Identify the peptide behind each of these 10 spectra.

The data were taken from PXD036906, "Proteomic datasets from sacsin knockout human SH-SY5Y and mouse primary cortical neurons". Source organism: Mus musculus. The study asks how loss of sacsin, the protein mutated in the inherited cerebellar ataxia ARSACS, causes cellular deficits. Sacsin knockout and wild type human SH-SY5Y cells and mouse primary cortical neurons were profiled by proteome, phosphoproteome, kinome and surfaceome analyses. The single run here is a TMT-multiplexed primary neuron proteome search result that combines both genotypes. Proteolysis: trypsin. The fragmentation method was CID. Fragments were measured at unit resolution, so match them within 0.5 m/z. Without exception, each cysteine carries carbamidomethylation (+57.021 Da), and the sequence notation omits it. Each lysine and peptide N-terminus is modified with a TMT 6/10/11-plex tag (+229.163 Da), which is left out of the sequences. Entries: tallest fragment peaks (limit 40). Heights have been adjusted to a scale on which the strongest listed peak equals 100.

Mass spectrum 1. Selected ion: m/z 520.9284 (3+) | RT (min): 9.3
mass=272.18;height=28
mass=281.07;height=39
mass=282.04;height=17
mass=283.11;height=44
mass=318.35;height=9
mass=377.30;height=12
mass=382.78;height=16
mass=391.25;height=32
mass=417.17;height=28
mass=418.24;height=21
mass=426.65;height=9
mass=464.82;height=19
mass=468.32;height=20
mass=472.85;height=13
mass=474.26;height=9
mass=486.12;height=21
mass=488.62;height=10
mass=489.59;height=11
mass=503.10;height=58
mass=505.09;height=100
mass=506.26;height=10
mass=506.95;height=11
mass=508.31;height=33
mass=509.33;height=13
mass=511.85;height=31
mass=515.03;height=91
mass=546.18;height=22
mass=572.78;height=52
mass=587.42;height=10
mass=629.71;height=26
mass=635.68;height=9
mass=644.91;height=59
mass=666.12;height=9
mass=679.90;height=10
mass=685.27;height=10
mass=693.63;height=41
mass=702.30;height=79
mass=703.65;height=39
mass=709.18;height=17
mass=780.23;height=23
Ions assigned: 417.17 [y3 +NQR], 546.18 [y4 +E], 709.18 [y5 +Y], 780.23 [y6 +A], 426.65 [b5²⁺], 508.31 [b6²⁺ +Y], 572.78 [b7²⁺ +E], 629.71 [b8²⁺ +N], 693.63 [b9²⁺ +Q], 515.03 [prec-H2O³⁺]
Matches:
* HREEAYENQR (prob. 0.99)
Modified residues: only the fixed ones | Error: -0.6 ppm | Intensity explained: 31% | Organism: Mus musculus | Stretches of unproven order: H1-E4

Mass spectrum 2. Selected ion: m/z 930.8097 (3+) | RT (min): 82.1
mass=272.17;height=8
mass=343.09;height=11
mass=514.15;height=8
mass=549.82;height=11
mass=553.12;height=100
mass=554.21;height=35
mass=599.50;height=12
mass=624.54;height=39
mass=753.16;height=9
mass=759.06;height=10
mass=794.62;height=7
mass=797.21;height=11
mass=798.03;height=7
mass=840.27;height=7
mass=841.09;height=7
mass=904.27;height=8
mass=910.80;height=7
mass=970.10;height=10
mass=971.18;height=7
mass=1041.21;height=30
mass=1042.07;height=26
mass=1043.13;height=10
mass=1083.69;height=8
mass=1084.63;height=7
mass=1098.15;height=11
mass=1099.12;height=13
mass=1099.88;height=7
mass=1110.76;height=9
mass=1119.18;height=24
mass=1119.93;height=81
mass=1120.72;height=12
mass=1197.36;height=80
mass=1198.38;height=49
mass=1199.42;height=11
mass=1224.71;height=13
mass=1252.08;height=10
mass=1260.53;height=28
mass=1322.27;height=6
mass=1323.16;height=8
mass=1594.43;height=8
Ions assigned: 343.09 [y3 +APR], 553.12 [y5 +PI], 753.16 [y7 +EA], 840.27 [y8 +S], 1099.12 [y11 +TSA], 797.21 [y15²⁺], 910.80 [y18²⁺ +GAV], 970.10 [b7], 514.15 [b8²⁺ +G], 1098.15 [b9 +A], 1197.36 [b10 +V], 1083.69 [b19²⁺], 1119.93 [b20²⁺ +A], 1224.71 [b22²⁺ +PI], 1260.53 [b23²⁺ +A], 272.17 [y2 or b3²⁺], 549.82 [b9²⁺ or y11²⁺], 1110.76 [b20-H2O²⁺ or b20-NH3²⁺], 554.21 [y5 13C], 971.18 [b7 13C], 1198.38 [b10 13C]
Matches:
* SPEEGLQGAVPSFYTSASEAPIAPR (prob. 0.90)
Modified residues: only the fixed ones | Error: -0.1 ppm | Intensity explained: 67% | Organism: Mus musculus | Stretches of unproven order: S1-Q7, P11-Y14, T15-A17, P21-I22, P24-R25

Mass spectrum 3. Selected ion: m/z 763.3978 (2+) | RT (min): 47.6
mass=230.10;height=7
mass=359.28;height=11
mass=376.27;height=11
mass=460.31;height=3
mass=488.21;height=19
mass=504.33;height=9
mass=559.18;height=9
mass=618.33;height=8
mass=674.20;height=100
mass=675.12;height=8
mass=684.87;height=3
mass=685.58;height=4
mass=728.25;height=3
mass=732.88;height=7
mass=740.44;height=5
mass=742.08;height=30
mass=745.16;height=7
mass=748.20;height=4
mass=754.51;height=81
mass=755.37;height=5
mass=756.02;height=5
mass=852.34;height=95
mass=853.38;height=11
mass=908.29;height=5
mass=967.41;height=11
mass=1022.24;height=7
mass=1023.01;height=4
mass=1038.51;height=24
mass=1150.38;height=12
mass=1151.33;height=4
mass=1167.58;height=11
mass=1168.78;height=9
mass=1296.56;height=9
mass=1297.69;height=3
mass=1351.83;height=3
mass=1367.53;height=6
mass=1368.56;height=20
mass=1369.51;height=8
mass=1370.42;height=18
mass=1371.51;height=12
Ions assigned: 376.27 [y1 +K], 504.33 [y2 +Q], 618.33 [y3 +N], 852.34 [y5 +SF], 967.41 [y6 +D], 1038.51 [y7 +A], 1167.58 [y8 +E], 488.21 [b2 +EE], 559.18 [b3 +A], 674.20 [b4 +D], 908.29 [b6 +SF], 1150.38 [b8 +NQ], 460.31 [a2], 359.28 [b1 or y1-NH3], 754.51 [prec-H2O²⁺], 675.12 [b4 13C], 853.38 [y5 13C], 1151.33 [b8 13C]
Matches:
* EEADSFNQK (prob. 0.99)
Modified residues: only the fixed ones | Error: -1.0 ppm | Intensity explained: 71% | Organism: Mus musculus | Stretches of unproven order: S5-F6

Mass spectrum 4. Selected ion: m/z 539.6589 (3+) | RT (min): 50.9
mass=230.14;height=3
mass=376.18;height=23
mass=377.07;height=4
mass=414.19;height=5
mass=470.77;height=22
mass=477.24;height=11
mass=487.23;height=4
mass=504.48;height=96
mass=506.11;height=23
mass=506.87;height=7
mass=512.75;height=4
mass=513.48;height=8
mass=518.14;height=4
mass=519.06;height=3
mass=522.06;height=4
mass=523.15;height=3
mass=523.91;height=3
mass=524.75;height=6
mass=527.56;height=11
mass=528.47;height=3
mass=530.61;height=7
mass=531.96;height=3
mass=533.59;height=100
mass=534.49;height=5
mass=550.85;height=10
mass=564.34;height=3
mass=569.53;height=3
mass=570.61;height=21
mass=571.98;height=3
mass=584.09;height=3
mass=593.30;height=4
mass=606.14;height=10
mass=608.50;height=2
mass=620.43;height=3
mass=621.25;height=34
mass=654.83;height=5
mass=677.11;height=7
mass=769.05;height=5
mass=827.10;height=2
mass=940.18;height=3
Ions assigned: 376.18 [y1 +K], 477.24 [y2 +T], 606.14 [y3 +E], 470.77 [b6²⁺], 506.11 [b7²⁺ +A], 570.61 [b8²⁺ +E], 621.25 [b9²⁺ +T], 533.59 [prec-H2O³⁺], 377.07 [y1 13C]
Matches:
* VLQEQIAETK (prob. 0.99)
Modified residues: only the fixed ones | Error: -0.1 ppm | Intensity explained: 52% | Organism: Mus musculus | Stretches of unproven order: V1-I6

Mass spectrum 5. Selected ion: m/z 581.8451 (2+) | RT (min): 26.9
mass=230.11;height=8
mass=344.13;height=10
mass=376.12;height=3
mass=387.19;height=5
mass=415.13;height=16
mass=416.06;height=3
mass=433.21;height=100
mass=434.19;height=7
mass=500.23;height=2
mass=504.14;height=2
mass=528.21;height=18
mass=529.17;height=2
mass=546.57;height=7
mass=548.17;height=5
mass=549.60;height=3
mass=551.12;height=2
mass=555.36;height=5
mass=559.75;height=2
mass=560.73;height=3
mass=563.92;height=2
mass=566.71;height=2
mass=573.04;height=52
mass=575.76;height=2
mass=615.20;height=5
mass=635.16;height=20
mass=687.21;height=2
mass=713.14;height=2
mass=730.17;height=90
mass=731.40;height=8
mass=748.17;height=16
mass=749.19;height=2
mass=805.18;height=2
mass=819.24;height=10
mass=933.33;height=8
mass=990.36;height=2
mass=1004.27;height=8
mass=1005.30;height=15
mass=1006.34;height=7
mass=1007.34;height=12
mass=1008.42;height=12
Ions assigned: 376.12 [y1 +K], 433.21 [y2 +G], 548.17 [y3 +D], 635.16 [y4 +S], 748.17 [y5 +L], 819.24 [y6 +A], 344.13 [b1 +N], 415.13 [b2 +A], 528.21 [b3 +L], 615.20 [b4 +S], 730.17 [b5 +D], 713.14 [b5-NH3], 387.19 [a2], 500.23 [a3], 573.04 [prec-H2O²⁺], 434.19 [y2 13C], 529.17 [b3 13C], 749.19 [y5 13C]
Matches:
* NALSDGK (prob. 0.99)
Modified residues: only the fixed ones | Error: -0.2 ppm | Intensity explained: 76% | Organism: Mus musculus | Stretches of unproven order: none

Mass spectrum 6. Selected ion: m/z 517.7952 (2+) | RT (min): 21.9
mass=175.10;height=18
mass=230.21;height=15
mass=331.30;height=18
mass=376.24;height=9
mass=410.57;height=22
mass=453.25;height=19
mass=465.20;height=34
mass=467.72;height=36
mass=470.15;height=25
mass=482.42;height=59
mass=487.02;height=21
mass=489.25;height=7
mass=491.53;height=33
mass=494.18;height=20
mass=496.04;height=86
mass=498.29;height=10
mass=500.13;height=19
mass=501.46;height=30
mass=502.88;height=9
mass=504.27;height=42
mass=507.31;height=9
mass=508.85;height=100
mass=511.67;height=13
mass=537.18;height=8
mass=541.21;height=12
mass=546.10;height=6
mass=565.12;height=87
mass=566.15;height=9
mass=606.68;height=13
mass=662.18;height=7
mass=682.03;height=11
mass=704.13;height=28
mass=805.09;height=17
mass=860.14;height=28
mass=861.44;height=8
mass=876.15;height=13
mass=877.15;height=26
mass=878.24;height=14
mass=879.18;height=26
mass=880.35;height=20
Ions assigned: 175.10 [y1 +R], 470.15 [y4 +PPT], 541.21 [y5 +A], 704.13 [y6 +Y], 331.30 [b1 +T], 494.18 [b2 +Y], 565.12 [b3 +A], 662.18 [b4 +P], 537.18 [a3], 508.85 [prec-H2O²⁺], 566.15 [b3 13C]
Matches:
* TYAPPTR (prob. 0.98)
Modified residues: only the fixed ones | Error: -0.1 ppm | Intensity explained: 34% | Organism: Mus musculus | Stretches of unproven order: P5-T6

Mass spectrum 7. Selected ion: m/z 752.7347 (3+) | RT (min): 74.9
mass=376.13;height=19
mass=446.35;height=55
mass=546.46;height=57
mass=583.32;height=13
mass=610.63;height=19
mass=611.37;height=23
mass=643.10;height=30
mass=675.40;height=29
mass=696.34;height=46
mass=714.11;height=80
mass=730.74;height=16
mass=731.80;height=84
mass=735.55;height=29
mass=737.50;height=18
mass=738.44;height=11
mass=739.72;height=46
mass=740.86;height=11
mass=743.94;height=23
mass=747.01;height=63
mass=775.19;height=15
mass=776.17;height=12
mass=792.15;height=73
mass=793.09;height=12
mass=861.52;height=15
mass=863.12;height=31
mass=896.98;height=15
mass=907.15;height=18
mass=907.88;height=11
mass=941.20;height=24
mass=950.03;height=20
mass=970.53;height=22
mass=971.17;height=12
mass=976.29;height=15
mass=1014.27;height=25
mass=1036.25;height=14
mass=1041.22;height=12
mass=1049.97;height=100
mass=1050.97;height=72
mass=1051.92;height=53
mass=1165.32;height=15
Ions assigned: 376.13 [y1 +K], 792.15 [y4 +FLR], 446.35 [y5²⁺ +V], 546.46 [y7²⁺ +AE], 610.63 [y8²⁺ +E], 675.40 [y9²⁺ +E], 739.72 [y10²⁺ +E], 861.52 [y12²⁺ +NE], 896.98 [y13²⁺ +A], 970.53 [y14²⁺ +F], 907.15 [b6], 1036.25 [b7 +E], 1165.32 [b8 +E], 583.32 [b8²⁺], 863.12 [b13²⁺], 941.20 [b14²⁺ +R], 775.19 [y4-NH3], 730.74 [y10-H2O²⁺], 793.09 [y4 13C]
Matches:
* SFANEEEEAEVFLRK (prob. 0.99)
Modified residues: only the fixed ones | Error: -0.7 ppm | Intensity explained: 40% | Organism: Mus musculus | Stretches of unproven order: N4-E5, A9-E10, F12-L13

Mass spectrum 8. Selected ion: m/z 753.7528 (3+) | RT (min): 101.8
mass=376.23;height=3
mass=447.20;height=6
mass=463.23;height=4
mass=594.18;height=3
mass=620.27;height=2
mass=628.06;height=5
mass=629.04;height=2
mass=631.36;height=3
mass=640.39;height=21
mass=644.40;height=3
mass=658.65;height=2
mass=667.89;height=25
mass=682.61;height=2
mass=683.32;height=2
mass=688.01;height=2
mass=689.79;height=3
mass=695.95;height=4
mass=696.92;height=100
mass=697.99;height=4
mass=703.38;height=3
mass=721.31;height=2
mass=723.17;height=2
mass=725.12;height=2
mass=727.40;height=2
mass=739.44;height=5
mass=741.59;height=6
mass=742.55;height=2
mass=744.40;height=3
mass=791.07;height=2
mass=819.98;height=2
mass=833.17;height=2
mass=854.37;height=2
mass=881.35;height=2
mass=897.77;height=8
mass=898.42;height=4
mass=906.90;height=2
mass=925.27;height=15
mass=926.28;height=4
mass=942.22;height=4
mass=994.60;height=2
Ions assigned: 376.23 [y1 +K], 447.20 [y2 +A], 594.18 [y3 +F], 881.35 [y5 +WT], 667.89 [y9²⁺], 703.38 [y10²⁺ +A], 854.37 [b6], 925.27 [b7 +A], 640.39 [b10²⁺ +PPC], 689.79 [b11²⁺ +V], 897.77 [b14-H2O²⁺], 926.28 [b7 13C]
Matches:
* VSPPLMAPPCVWTFAK (prob. 0.90)
Modified residues: only the fixed ones | Error: +0.2 ppm | Intensity explained: 35% | Organism: Mus musculus | Stretches of unproven order: V1-M6, P8-C10, W12-T13

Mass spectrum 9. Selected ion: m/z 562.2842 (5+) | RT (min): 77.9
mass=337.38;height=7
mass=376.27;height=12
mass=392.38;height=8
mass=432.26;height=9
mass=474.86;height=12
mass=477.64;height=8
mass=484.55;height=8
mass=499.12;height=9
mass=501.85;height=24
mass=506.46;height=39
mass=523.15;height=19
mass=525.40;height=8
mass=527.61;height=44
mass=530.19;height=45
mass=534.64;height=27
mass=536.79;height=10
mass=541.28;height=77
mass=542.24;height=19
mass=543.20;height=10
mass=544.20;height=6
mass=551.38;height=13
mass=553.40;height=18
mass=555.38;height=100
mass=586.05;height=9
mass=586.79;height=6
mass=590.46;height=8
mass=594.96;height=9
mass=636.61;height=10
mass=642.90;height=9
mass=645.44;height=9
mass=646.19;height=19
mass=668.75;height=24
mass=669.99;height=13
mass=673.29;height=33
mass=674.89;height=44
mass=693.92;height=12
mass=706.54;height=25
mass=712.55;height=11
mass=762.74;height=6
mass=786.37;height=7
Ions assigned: 432.26 [y3 +QER], 673.29 [y5 +IQ], 337.38 [y5²⁺], 786.37 [y6 +I], 693.92 [y11²⁺], 762.74 [y12²⁺ +H], 392.38 [b5²⁺], 586.79 [b8²⁺ +LQF], 642.90 [b9²⁺ +L], 674.89 [b15³⁺]
Matches:
* MVADHLQFLHSECHSIIQQER (prob. 0.99)
Modified residues: only the fixed ones | Error: +0.0 ppm | Intensity explained: 18% | Organism: Mus musculus | Stretches of unproven order: M1-H5, L6-F8, S11-S15, I17-Q18, Q19-R21

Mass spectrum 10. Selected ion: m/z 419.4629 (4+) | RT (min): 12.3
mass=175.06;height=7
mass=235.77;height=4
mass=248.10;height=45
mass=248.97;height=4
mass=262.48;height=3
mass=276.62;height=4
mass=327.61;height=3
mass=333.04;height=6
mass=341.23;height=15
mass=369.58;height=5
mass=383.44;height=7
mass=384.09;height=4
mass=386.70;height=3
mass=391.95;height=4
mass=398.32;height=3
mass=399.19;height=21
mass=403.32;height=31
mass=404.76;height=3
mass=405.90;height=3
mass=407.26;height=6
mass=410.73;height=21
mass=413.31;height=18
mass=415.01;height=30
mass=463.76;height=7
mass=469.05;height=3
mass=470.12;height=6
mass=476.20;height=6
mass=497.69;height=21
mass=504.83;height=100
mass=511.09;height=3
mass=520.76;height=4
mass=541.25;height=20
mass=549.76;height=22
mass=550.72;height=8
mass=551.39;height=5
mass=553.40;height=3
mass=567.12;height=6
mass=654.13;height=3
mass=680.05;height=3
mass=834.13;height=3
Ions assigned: 175.06 [y1 +R], 333.04 [y3 +GT], 470.12 [y4 +H], 654.13 [y6 +PS], 327.61 [y6²⁺], 469.05 [y8²⁺ +PW], 497.69 [y9²⁺ +G], 276.62 [b3²⁺ +ANH], 341.23 [b4²⁺ +E], 511.09 [b7²⁺ +GPW]
Matches:
* ANHEGPWPSHGTR (prob. 0.99)
Modified residues: only the fixed ones | Error: -0.0 ppm | Intensity explained: 15% | Organism: Mus musculus | Stretches of unproven order: A1-H3, P6-W7, P8-S9, G11-T12